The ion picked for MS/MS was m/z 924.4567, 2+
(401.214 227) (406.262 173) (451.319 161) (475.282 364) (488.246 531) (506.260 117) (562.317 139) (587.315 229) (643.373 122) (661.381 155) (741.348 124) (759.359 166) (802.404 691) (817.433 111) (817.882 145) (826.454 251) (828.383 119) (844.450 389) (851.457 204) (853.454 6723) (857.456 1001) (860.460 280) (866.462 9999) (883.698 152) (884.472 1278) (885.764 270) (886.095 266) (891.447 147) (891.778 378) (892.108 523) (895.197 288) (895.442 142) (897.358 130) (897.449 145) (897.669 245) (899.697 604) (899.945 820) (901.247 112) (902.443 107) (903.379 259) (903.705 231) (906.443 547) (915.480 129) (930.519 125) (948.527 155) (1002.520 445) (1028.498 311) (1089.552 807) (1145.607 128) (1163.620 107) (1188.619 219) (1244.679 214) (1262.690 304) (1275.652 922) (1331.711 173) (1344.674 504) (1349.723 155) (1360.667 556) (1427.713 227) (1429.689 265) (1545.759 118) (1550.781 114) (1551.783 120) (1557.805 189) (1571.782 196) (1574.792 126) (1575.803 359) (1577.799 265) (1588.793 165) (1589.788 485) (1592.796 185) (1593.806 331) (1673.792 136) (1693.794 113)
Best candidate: [TMTpro]-TS[Phospho]SVSSISQVSPER, almost certain
Modifications: a TMTpro tag on the N-terminus and phosphorylation on S2; Formula: C67[13C]7H128N19[15N]2O31P; Calculated monoisotopic mass: 1846.8998 Da; Error: -0.5 ppm; Matched intensity: 22%; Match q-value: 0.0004; Species: Mus musculus; Order not fixed by the main ion series: S8-Q9, P12-E13
Ion assignments: 1275.65 (y12), 1089.55 (y10), 802.40 (y7), 1360.67 (b10), 488.25 (y4), 1344.67 (y13-H3PO4), 1002.52 (y9), 475.28 (b2-H3PO4), 1575.80 (b13-H3PO4), 1028.50 (b7-H2O), 1262.69 (b10-H3PO4), 1429.69 (b11-H2O), 587.32 (y5), 401.21 (y3), 1188.62 (y11), 406.26 (b1), 759.36 (b4), 948.53 (b7-H3PO4), 1349.72 (b11-H3PO4), 661.38 (b4-H3PO4), 562.32 (b3-H3PO4), 1673.79 (b13), 915.48 (y8), 741.35 (b4-H2O), 828.38 (b5-H2O), 1163.62 (b9-H3PO4)

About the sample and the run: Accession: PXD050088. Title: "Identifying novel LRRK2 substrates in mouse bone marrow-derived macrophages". Sampled organism(s): Mus musculus. The study asks how the Parkinson's disease-linked LRRK2 G2019S variant, and a kinase-dead D1994A mutant, change LRRK2 substrate phosphorylation in mouse bone marrow-derived macrophages after lysosomal damage. Wild-type and mutant macrophages, untreated or treated with LLOMe, were compared by TMTpro 16-plex proteomics and phosphoproteomics with four replicates per condition. Experimental condition: material: bone marrow-derived macrophages. Protein cleavage by trypsin. For these measurements the instrument was Orbitrap Eclipse and fragmentation was done by CID.